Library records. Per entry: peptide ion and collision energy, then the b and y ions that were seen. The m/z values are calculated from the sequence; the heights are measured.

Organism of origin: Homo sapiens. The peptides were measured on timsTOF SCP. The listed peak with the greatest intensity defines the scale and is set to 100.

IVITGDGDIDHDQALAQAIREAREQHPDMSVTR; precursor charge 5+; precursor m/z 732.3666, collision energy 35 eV
213.160,93 b2
326.244,72 b3
375.235,27 y3
403.197,60 y7 2+
593.308,43 y5
600.277,64 y10 2+
656.361,100 b7
708.334,97 y6
713.846,85 y12 2+
805.387,77 y7
942.446,29 y8
1070.505,79 y9
1104.569,15 y19 2+
1152.085,40 b22 2+

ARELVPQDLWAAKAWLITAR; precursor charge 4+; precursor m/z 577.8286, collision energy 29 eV
246.156,83 y2
357.188,57 b3
455.243,62 b8 2+
460.288,100 y4
470.272,75 b4
479.795,95 y8 2+
550.832,72 y10 2+
569.341,69 b5
573.372,49 y5
643.872,78 y11 2+
759.451,11 y6
830.488,80 y7
909.479,24 b8
1100.657,59 y10

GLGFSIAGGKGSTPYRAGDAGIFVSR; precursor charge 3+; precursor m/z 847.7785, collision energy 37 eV
228.134,51 b3
375.203,79 b4
462.235,69 b5
508.288,30 y4
575.319,40 b6
621.372,40 y5
646.356,60 b7
656.344,48 y12 2+
678.393,34 y6
697.359,47 b15 2+
749.430,100 y7
755.394,71 y14 2+
827.421,56 y16 2+
888.494,31 b10
891.468,48 y17 2+
896.952,72 b19 2+
919.979,50 y18 2+
945.515,65 b11
948.490,80 y19 2+
960.982,58 b21 2+
984.008,68 y20 2+
992.516,39 y10
1040.550,46 y21 2+
1084.066,34 y22 2+
1148.617,36 y11
1186.111,60 y24 2+

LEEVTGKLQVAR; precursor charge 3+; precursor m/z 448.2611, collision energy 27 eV
243.134,17 b2
246.156,19 y2
345.224,17 y3
357.735,33 y6 2+
372.177,44 b3
386.245,65 y7 2+
436.769,100 y8 2+
473.283,69 y4
486.303,70 y9 2+
550.825,71 y10 2+
572.293,18 b5
584.832,27 b11 2+
586.367,90 y5
615.346,40 y11 2+
714.462,38 y6
771.484,73 y7
872.531,50 y8
971.600,26 y9

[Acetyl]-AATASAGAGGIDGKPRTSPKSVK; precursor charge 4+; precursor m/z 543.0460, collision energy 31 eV
333.213,82 y3
373.724,28 y7 2+
500.301,34 y9 2+
592.859,67 y11 2+
645.393,35 y6
650.373,49 y12 2+
706.915,85 y13 2+
735.425,62 y14 2+
763.936,54 y15 2+
799.455,58 y16 2+
827.965,100 y17 2+
863.484,91 y18 2+
999.595,49 y9

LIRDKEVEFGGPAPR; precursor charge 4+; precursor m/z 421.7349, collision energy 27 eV
220.634,29 y4 2+
227.175,28 b2
249.145,100 y5 2+
272.172,56 y2
343.209,40 y3
378.224,55 b6 2+
383.277,24 b3
427.758,18 b7 2+
440.262,70 y4
465.246,9 y9 2+
492.280,8 b8 2+
497.283,69 y5
498.303,25 b4
554.305,19 y6
565.814,44 b9 2+
626.398,15 b5
755.441,23 b6
854.509,17 b7

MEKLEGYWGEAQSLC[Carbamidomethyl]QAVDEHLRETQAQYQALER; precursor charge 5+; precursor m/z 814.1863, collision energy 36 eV
261.090,32 b2
389.185,45 b3
417.246,51 y3
488.283,23 y4
502.269,41 b4
519.242,100 b8 2+
616.341,23 y5
631.312,18 b5
647.792,54 b11 2+
688.333,51 b6
779.405,42 y6
803.421,57 y13 2+
851.397,28 b7
907.463,38 y7
978.500,27 y8
1037.476,17 b8
1043.519,18 y17 2+

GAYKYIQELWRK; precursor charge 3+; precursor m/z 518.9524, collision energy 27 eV
245.150,27 y3 2+
292.129,25 b3
301.692,24 y4 2+
348.689,42 b6 2+
412.719,22 b7 2+
420.224,69 b4
430.243,25 y6 2+
477.240,34 b8 2+
486.785,54 y7 2+
489.293,41 y3
568.317,100 y8 2+
583.287,84 b5
602.377,49 y4
632.364,44 y9 2+
696.372,11 b6
713.896,25 y10 2+
731.420,38 y5
824.430,36 b7
859.478,29 y6
953.473,19 b8
972.562,9 y7
1135.626,15 y8

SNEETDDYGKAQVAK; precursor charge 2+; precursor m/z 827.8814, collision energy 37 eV
202.082,57 b2
331.125,39 b3
460.167,48 b4
516.314,93 y5
676.242,77 b6
701.430,100 y7
1195.595,43 y11

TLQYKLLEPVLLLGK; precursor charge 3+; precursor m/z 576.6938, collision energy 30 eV
215.139,62 b2
317.218,57 y3
343.198,52 b3
370.257,56 y7 2+
430.302,97 y4
506.261,64 b4
543.386,53 y5
543.813,100 b9 2+
593.348,94 b10 2+
634.356,34 b5
642.455,53 y6
693.442,49 y12 2+
739.508,58 y7
747.440,69 b6
757.471,59 y13 2+
860.524,48 b7
868.550,24 y8
981.634,11 y9
989.567,38 b8

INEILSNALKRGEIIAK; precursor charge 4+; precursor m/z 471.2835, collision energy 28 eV
218.150,53 y2
331.234,39 y3
357.177,55 b3
393.745,15 y7 2+
444.318,46 y4
457.793,24 y8 2+
514.335,20 y9 2+
549.853,4 y10 2+
606.875,20 y11 2+
630.382,11 y6
650.391,24 y12 2+
655.383,25 b12 2+
706.933,100 y13 2+
763.475,26 y14 2+
786.483,10 y7
914.578,31 y8
1027.662,4 y9

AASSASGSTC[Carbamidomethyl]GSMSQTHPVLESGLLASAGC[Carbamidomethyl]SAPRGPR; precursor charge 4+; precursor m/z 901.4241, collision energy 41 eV
317.146,46 b4
329.193,47 y3
388.183,100 b5
514.756,45 y10 2+
532.236,50 b7
582.347,47 y5
593.791,66 y12 2+
619.268,45 b8
650.333,74 y13 2+
735.386,64 y15 2+
778.902,84 y16 2+
804.823,46 b17 2+
899.965,59 y18 2+
900.447,72 y8
949.499,10 y19 2+
998.026,19 y20 2+
1066.555,60 y21 2+